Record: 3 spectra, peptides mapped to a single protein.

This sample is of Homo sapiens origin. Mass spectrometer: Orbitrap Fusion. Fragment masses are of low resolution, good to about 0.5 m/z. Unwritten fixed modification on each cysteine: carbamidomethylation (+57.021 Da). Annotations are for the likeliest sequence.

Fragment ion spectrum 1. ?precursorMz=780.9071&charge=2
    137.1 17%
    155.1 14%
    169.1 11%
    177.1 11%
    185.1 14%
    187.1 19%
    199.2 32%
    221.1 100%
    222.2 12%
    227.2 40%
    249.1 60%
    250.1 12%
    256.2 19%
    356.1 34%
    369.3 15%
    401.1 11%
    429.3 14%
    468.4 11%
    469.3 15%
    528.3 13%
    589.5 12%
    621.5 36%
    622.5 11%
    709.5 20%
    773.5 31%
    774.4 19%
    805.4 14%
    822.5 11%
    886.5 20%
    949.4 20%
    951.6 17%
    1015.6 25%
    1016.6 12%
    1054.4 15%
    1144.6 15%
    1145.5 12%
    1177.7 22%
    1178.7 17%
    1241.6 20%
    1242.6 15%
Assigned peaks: y1 = 155.1 | y2 = 256.2 | y3 = 369.3 | y4 = 468.4 | y7 = 773.5 | y8 = 886.5 | y9 = 1015.6 | y10 = 1144.6 | y11 = 1241.6 | y11++ = 621.5 | b2 = 249.1 | y1-H2O = 137.1 | b5-H2O = 528.3 | a2 = 221.1 | y7 iso1 = 774.4 | y9 iso1 = 1016.6 | y10 iso1 = 1145.5 | y11 iso1 = 1242.6
Peptide call: TFAPEEISAM[Oxidation]VLTK[Label:13C(6)15N(2)] (99%)

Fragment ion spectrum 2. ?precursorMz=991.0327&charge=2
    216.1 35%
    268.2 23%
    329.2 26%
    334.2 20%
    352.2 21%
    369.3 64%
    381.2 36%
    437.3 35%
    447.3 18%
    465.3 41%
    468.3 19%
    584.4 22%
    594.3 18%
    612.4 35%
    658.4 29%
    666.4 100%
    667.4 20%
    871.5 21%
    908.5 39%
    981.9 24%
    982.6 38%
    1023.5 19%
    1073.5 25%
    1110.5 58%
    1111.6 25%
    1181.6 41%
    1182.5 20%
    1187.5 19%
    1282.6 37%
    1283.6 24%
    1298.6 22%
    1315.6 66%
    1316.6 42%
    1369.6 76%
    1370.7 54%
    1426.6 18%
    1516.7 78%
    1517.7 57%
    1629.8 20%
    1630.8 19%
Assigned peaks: y2 = 268.2 | y3 = 369.3 | y4 = 468.3 | y6 = 666.4 | y8 = 908.5 | y9 = 1023.5 | y10 = 1110.5 | y11 = 1181.6 | y12 = 1282.6 | y13 = 1369.6 | y14 = 1516.7 | y15 = 1629.8 | b3 = 352.2 | b4 = 465.3 | b5 = 612.4 | b8 = 871.5 | b10 = 1073.5 | b11 = 1187.5 | b12 = 1315.6 | b12++ = 658.4 | b3-H2O = 334.2 | b4-H2O = 447.3 | b5-H2O = 594.3 | b12-NH3 = 1298.6 | a4 = 437.3 | a5 = 584.4 | parent-H2O++ = 981.9 | y6 iso1 = 667.4 | y10 iso1 = 1111.6 | y11 iso1 = 1182.5 | y12 iso1 = 1283.6 | b12 iso1 = 1316.6 | y13 iso1 = 1370.7 | y14 iso1 = 1517.7 | y15 iso1 = 1630.8
Peptide call: K[Label:13C(6)15N(2)]SQIFSTASDNQPTVTIK[Label:13C(6)15N(2)] (99%)

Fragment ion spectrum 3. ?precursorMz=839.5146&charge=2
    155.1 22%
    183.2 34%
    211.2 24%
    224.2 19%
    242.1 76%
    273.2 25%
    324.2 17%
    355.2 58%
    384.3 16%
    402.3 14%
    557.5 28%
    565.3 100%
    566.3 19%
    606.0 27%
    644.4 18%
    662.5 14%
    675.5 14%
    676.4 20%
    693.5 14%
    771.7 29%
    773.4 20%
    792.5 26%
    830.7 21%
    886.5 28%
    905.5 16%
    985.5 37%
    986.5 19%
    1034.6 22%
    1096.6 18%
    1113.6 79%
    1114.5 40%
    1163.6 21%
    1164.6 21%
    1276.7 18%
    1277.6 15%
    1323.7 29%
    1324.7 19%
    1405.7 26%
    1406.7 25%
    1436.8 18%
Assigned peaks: y1 = 155.1 | y2 = 242.1 | y3 = 355.2 | y5 = 565.3 | y6 = 693.5 | y7 = 792.5 | y8 = 905.5 | y9 = 1034.6 | y10 = 1163.6 | y11 = 1276.7 | y12 = 1405.7 | y13++ = 771.7 | b2 = 273.2 | b3 = 402.3 | b5 = 644.4 | b6 = 773.4 | b7 = 886.5 | b8 = 985.5 | b9 = 1113.6 | b9++ = 557.5 | b10++ = 606.0 | b11 = 1323.7 | b11++ = 662.5 | b12 = 1436.8 | y2-H2O = 224.2 | y6-H2O = 675.5 | y6-NH3 = 676.4 | b3-H2O = 384.3 | b9-NH3 = 1096.6 | parent-H2O++ = 830.7 | y5 iso1 = 566.3 | b8 iso1 = 986.5 | b9 iso1 = 1114.5 | y11 iso1 = 1277.6 | b11 iso1 = 1324.7 | y12 iso1 = 1406.7
Peptide call: K[Label:13C(6)15N(2)]K[Label:13C(6)15N(2)]ELEEIVQPIISK[Label:13C(6)15N(2)] (99%)

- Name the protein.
  Endoplasmic reticulum chaperone BiP (HSPA5, P11021).

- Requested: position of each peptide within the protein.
  TFAPEEISAMVLTK (139-152), KSQIFSTASDNQPTVTIK (447-464), KKELEEIVQPIISK (620-633).

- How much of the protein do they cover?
  46 out of 654 residues (7%).